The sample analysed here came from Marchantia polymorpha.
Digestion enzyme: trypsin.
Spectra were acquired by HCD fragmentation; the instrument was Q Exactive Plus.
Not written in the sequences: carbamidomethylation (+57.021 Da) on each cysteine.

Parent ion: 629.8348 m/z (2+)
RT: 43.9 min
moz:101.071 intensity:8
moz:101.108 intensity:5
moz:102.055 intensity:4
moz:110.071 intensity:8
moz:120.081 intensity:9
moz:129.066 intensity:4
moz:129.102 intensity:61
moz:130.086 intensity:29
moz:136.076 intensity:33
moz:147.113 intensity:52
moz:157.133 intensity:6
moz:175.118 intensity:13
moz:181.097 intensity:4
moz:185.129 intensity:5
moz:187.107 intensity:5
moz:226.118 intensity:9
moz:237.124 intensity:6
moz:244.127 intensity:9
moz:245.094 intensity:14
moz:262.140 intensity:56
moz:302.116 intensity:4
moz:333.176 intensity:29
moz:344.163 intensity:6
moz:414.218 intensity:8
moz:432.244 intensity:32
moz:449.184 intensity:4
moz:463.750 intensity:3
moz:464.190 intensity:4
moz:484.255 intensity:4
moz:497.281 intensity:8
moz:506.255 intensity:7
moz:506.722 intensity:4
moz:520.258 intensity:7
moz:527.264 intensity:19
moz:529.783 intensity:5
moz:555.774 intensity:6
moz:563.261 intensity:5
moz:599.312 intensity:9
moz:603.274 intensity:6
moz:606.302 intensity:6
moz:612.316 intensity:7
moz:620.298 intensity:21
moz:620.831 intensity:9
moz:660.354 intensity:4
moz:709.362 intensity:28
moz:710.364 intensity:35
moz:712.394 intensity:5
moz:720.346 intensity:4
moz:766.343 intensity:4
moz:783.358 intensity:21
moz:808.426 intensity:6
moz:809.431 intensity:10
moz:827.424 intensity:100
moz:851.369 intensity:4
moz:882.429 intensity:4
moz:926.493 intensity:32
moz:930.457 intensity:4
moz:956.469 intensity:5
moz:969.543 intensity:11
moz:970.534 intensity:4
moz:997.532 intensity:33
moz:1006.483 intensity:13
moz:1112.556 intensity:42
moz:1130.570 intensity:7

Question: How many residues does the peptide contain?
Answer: 11 residues long.

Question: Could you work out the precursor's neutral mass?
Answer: 1257.655 Da, found by subtracting 1.00728 from the m/z and multiplying the difference by 2.

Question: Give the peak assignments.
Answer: 101.108 is immonium K; 102.055 is immonium E; 129.102 is y1-18; 130.086 is y1-17; 147.113 is y1; 157.133 is a2; 185.129 is b2; 244.127 is y2-18; 262.140 is y2; 333.176 is y3; 414.218 is b7^2; 432.244 is y4; 463.750 is b8^2; 599.312 is b5; 620.831 is p-18^2; 660.354 is y6; 712.394 is b6; 827.424 is b7; 926.493 is b8; 997.532 is b9; 1112.556 is b10

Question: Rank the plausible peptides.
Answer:
1) ALREELDVADK | almost certain, 99%
Probably mixed in: KLYQTQEDVYNTTER/3 at m/z 629.98, with 175.118 is y1; 506.255 is y4; 620.298 is y5; 783.358 is y6; 882.429 is y7; 1006.483 is b8